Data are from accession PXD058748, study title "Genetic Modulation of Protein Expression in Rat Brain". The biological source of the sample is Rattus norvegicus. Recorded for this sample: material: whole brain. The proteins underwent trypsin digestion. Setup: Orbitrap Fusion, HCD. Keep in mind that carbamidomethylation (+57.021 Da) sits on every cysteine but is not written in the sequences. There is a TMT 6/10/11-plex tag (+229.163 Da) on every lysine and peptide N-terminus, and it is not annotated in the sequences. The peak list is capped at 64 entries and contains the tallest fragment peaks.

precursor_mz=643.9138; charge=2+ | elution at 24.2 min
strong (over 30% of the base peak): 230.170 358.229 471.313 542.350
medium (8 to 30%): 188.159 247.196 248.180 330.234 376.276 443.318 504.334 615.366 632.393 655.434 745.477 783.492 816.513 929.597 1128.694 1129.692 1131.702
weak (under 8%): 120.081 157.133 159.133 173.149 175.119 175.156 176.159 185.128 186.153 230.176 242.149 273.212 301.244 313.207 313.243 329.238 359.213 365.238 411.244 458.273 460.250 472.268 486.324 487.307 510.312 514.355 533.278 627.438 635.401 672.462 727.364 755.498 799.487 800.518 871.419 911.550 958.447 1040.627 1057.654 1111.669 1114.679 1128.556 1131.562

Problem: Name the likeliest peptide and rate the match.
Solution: QLALQQK
Probability correct: 99%

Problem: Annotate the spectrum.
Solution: y1 (376.276), y2 (504.334), y3 (632.393), y4 (745.477), y5 (816.513), y6 (929.597), b1 (358.229), b2 (471.313), b3 (542.350), b4 (655.434), b5 (783.492), b6 (911.550), y2-H2O (486.324), y2-NH3 (487.307), y3-NH3 (615.366), y5-NH3 (799.487), a1 (330.234), a2 (443.318), a3 (514.355), a4 (627.438), a5 (755.498), parent-NH3²⁺ (635.401), internal LA-CO (157.133), internal LA (185.128), internal LQ (242.149), whole tag (230.170)